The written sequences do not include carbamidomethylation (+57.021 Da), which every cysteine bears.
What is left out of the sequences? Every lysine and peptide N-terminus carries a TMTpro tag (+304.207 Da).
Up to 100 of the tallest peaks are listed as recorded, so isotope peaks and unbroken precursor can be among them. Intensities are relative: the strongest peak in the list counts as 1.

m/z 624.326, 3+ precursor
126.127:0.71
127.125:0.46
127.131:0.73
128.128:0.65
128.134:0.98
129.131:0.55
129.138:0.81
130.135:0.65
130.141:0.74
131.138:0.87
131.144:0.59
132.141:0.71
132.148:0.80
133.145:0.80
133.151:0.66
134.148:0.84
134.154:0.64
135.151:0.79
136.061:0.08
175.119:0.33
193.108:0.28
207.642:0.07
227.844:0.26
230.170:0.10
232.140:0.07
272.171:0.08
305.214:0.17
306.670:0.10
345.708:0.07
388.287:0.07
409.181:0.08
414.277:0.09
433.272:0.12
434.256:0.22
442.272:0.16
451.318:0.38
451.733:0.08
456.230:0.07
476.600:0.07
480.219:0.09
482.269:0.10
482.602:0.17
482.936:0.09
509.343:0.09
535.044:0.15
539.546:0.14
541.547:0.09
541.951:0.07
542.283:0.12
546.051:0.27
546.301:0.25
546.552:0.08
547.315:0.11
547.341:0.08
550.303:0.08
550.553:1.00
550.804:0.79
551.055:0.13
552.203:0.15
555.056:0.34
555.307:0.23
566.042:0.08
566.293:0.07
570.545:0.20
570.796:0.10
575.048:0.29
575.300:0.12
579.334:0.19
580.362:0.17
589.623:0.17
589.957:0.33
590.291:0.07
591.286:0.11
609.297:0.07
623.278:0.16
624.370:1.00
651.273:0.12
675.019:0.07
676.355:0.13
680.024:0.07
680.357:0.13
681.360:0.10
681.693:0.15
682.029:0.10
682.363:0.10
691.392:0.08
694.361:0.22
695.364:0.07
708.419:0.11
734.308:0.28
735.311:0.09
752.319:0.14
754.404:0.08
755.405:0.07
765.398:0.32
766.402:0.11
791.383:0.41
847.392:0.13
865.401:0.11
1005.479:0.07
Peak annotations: y1 (451.32) | y2 (580.36) | y3 (708.42) | b1 (433.27) | b2 (547.32) | b3 (676.36) | b4 (791.38) | b6 (1005.48) | y3-NH3 (691.39) | y3-H2O^2+ (345.71) | intact tag (305.21) | tag reporter (126.13) | tag reporter (127.13) | tag reporter (127.13) | tag reporter (128.13) | tag reporter (128.13) | tag reporter (129.13) | tag reporter (129.14) | tag reporter (130.14) | tag reporter (130.14) | tag reporter (131.14) | tag reporter (131.14) | tag reporter (132.14) | tag reporter (132.15) | tag reporter (133.15) | tag reporter (133.15) | tag reporter (134.15) | tag reporter (134.15) | tag reporter (135.15)
Best match: QNEDVDSAQEK
Estimated confidence: 90%
Alternative assignments: n/a
Elemental formula: C65[13C]14H129N17[15N]4O30
Monoisotopic mass: 1869.9565 Da
Explained intensity: 55%
From protein: CCR4-NOT transcription complex subunit 8 (CNOT8, Q9UFF9)
Position in protein: 270-280
Organism: Homo sapiens

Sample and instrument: Species sampled: Homo sapiens. Sample conditions: method: TMTpro 18-plex, Orbitrap HCD MS2. The digestion used trypsin. The method of fragmentation was HCD.